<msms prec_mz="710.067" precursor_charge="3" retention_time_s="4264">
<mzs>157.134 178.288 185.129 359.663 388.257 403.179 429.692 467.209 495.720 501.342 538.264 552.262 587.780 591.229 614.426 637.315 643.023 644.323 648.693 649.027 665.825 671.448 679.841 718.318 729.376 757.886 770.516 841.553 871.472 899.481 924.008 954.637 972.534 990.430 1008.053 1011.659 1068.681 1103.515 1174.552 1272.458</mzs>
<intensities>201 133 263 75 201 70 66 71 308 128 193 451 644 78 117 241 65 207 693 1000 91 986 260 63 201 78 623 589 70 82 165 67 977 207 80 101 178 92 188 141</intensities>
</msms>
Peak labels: 157.13 -> a2, 185.13 -> b2, 388.26 -> y4, 501.34 -> y5, 587.78 -> b13²⁺, 614.43 -> y6, 644.32 -> b14²⁺, 648.69 -> y21³⁺, 649.03 -> y21³⁺ iso1, 671.45 -> y7, 679.84 -> b15²⁺, 729.38 -> b16²⁺, 757.89 -> b17²⁺, 770.52 -> y8, 841.55 -> y9, 899.48 -> b20²⁺, 924.01 -> y20²⁺, 954.64 -> y10, 972.53 -> y21²⁺, 1008.05 -> y22²⁺, 1011.66 -> y11, 1068.68 -> y12, 1174.55 -> b13
Rank 1: IAPPDEHAASAGGLAVGILGALK
Match confidence: 99%
Share of listed intensity explained: 77%; Bonds covered: 13 of 22; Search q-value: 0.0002; Protein match: Trehalose-6-phosphate synthase (otsA, Q8XCE7); Position in protein: 11-33; Species: Escherichia coli; Precursor neutral mass: 2127.179 Da; Order not fixed by the main ion series: P4-A11, A21-K23

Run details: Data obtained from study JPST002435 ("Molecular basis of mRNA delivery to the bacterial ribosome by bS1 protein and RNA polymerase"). The origin of the sample is Escherichia coli. Sample details: fraction: peptide SEC fraction 8. Proteins were proteolysed with trypsin. Instrument used: Orbitrap Fusion Lumos. Fragmentation used: HCD.